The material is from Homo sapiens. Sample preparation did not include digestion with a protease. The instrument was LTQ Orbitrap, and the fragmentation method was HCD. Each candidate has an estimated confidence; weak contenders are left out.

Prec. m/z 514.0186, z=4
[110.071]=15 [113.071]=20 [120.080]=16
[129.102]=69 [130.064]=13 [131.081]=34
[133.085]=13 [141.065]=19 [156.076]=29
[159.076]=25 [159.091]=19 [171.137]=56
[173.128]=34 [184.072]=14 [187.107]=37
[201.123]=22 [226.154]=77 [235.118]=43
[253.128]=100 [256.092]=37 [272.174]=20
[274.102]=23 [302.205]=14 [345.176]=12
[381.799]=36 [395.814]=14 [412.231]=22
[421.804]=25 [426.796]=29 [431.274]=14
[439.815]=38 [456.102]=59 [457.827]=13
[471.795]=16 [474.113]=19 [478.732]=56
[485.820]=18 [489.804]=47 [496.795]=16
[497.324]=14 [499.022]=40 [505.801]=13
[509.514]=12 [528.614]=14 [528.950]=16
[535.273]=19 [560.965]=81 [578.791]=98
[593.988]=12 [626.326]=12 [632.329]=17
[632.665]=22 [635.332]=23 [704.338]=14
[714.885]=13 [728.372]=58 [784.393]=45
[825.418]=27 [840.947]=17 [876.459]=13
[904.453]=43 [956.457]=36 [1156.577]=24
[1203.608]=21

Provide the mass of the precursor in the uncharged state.
2052.045 Da, obtained as 4 × (m/z − 1.00728).

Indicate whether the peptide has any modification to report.
Nope.

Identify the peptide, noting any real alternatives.
GTDVPKWISIMTERSVPH, probability 99%

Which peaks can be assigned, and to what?
110.071  immonium H
131.081  a2
141.065  b2-H2O
156.076  y1
159.076  b2
159.091  immonium W
173.128  int(IS-CO)
187.107  int(SV)
201.123  int(IS)
226.154  int(PK)
235.118  y2-H2O
253.128  y2
256.092  b3-H2O
274.102  b3
412.231  int(PKW)
478.732  y8^2+
509.514  p-H2O^4+
528.614  y13^3+
528.950  y13^3+ M+1
535.273  y9^2+
560.965  y14^3+
578.791  y10^2+
593.988  y15^3+
626.326  y11-H2O^2+
632.329  y16^3+
632.665  y16^3+ M+1
635.332  y11^2+
728.372  y12^2+
784.393  b7
825.418  y7
840.947  y14^2+
956.457  y8
1156.577  y10

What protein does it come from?
Annexin A2 (ANXA2, P07355), residues 207 to 224 (not unique: other genes encoding it, 1).